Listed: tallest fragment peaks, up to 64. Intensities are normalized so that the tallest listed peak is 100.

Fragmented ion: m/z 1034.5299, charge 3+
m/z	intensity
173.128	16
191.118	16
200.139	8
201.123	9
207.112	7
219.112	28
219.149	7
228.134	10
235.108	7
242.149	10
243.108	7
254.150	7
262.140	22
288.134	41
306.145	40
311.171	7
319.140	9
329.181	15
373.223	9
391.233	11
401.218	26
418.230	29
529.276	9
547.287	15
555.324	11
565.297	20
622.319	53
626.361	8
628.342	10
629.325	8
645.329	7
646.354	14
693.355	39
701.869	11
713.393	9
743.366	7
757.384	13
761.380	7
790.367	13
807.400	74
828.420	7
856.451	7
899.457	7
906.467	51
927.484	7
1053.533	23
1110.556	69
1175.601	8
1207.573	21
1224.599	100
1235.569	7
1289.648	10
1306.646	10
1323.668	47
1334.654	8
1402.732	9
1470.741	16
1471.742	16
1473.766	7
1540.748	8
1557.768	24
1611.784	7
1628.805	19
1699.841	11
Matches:
1. FASIQVDSAKQNLAASFVNGFVNAGFGVDK [confident, 99%]
Formula: C140H213N37O43
Monoisotopic mass: 3100.5618 Da
Explained intensity: 90%
Bonds covered: 22 of 29
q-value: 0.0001
From protein: 26S proteasome non-ATPase regulatory subunit 2 (Rpn1, Q9VW54)
Taxon: Drosophila melanogaster
Identified fragments: y2 +DK = 262.14, y4 +GV = 418.23, y5 +F = 565.30, y6 +G = 622.32, y7 +A = 693.36, y8 +N = 807.40, y9 +V = 906.47, y10 +F = 1053.53, y11 +G = 1110.56, y12 +N = 1224.60, y13 +V = 1323.67, y14 +F = 1470.74, y15 +S = 1557.77, y16 +A = 1628.81, y17 +A = 1699.84, b2 +FA = 219.11, b3 +S = 306.15, b5 +IQ = 547.29, b6 +V = 646.35, b7 +D = 761.38, b11 = 1175.60, b12 +N = 1289.65, b12++ = 645.33, b13 +L = 1402.73, b13++ = 701.87, b14 +A = 1473.77, y8-NH3 = 790.37, y12-NH3 = 1207.57, y13-NH3 = 1306.65, y15-NH3 = 1540.75, y16-NH3 = 1611.78, b3-H2O = 288.13, b4-H2O = 401.22, b5-H2O = 529.28, b6-H2O = 628.34, b6-NH3 = 629.33, b7-H2O = 743.37, a2 = 191.12, int. SI-CO = 173.13, int. AK = 200.14, int. SI = 201.12, int. SF-CO = 207.11, int. QV = 228.13, int. SF = 235.11, int. IQ = 242.15, int. QN = 243.11, int. SIQ-H2O = 311.17, int. NGF = 319.14, int. SIQ = 329.18, y14 isotope = 1471.74

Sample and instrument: The biological source of the sample is Drosophila melanogaster. Conditions of this sample: material: ovary; genotype: transgenic Zucchini-TurboID; treatment: bait: Zucchini-TurboID; extract: streptavidin-enriched biotinylated peptides. Digested with trypsin. Spectra were recorded on Orbitrap Eclipse using HCD fragmentation.